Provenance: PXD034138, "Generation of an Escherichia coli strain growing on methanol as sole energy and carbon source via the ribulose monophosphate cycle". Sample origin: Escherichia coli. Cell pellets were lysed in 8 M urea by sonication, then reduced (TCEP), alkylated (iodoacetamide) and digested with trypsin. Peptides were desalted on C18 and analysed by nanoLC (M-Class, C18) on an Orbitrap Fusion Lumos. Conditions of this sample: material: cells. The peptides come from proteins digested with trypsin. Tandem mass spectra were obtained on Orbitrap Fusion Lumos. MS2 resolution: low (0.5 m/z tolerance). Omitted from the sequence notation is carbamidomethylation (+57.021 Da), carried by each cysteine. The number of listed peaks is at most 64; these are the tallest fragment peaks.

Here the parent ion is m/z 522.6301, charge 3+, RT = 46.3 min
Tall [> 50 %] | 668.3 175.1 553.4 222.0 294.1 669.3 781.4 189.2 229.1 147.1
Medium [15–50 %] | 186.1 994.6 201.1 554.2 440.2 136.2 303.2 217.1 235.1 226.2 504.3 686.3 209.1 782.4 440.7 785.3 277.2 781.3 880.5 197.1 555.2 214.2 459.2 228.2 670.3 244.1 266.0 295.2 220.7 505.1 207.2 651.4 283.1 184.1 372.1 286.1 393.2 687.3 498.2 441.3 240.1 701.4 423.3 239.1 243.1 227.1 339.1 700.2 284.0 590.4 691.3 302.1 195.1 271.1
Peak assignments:
175.1,y1 +R
303.2,y2 +K
440.2,y3 +H
220.7,y3++
553.4,y4 +L
277.2,y4++
668.3,y5 +D
781.4,y6 +I
294.1,y7+++ +V
994.6,y8 +N
217.1,b2 +SE
459.2,b4 +NK
686.3,b6 +LN
785.3,b7 +V
393.2,b7++
423.3,y3-NH3
651.4,y5-NH3
189.2,a2
440.7,y7++ or b8-H2O++
498.2,b9-H2O++ or y8++
880.5,y7 or b8-H2O
687.3,b6 13C
782.4,y6 13C
Peptide call: SENKLNVIDLHKR
How sure: confident, 99%
Close rivals: none in contention
PTMs: none | Elemental formula: C67H116N22O21 | Theoretical neutral mass: 1564.8685 Da | Mass error: -0.0 ppm | Cleavages seen: 10 of 12 | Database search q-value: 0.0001 | Source protein: Histidine/lysine/arginine/ornithine transport ATP-binding protein HisP (hisP, P07109) | Taxon: Escherichia coli | Neutral mass: 1564.868 Da